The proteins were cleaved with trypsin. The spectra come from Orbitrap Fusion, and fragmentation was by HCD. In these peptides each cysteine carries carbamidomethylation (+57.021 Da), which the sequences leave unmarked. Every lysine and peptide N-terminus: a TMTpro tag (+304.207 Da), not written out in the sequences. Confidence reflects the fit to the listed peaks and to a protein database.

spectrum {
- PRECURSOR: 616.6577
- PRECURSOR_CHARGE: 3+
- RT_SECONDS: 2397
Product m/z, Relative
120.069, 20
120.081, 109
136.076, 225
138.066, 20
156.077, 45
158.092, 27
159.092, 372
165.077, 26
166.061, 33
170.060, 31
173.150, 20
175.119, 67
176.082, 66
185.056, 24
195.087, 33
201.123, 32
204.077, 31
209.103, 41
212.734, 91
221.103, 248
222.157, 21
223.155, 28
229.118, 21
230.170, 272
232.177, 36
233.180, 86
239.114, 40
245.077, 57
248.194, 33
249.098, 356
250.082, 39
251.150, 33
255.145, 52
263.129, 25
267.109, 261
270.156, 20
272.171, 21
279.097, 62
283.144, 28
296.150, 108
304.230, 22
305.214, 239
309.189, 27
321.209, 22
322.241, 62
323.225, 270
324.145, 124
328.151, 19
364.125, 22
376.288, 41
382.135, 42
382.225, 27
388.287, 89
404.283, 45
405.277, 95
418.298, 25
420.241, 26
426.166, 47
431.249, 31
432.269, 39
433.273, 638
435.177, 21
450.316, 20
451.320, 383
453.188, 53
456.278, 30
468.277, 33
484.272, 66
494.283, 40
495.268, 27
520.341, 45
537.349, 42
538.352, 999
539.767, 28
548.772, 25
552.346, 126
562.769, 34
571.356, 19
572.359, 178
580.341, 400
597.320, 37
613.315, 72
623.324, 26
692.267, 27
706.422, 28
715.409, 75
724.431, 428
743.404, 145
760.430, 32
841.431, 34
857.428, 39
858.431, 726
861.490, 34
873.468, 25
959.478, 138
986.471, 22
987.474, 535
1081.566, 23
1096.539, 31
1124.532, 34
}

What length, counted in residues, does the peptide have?
Number of residues: 9.

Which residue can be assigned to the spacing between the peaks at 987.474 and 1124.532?
The interval measures 137.058 and matches histidine (H), residue mass 137.059.

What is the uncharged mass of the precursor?
(m/z − 1.00728) × 3 = 1846.951 Da.

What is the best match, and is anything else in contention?
QFYDEHWSK
Assignment confidence: high
Next best: none

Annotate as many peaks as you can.
120.081 immonium F
136.076 immonium Y
159.092 immonium W
239.114 internal-EH-CO
245.077 internal-DE
249.098 internal-EH-H2O
267.109 internal-EH
279.097 internal-YD
296.150 internal-HW-CO
305.214 cleaved tag
324.145 internal-HW
364.125 internal-DEH-H2O
382.135 internal-DEH
405.277 a1
426.166 internal-FYD
431.249 y4++
433.273 b1
435.177 internal-EHW-H2O
451.320 y1
453.188 internal-EHW
520.341 y2-H2O
538.352 y2
552.346 a2
562.769 b6++
580.341 b2
706.422 y3-H2O
715.409 a3
724.431 y3
743.404 b3
858.431 b4
861.490 y4
959.478 a5
987.474 b5
1096.539 a6
1124.532 b6

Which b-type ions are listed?
b1, b2, b3, b4, b5 and b6.

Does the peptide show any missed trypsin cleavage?
No missed cleavages.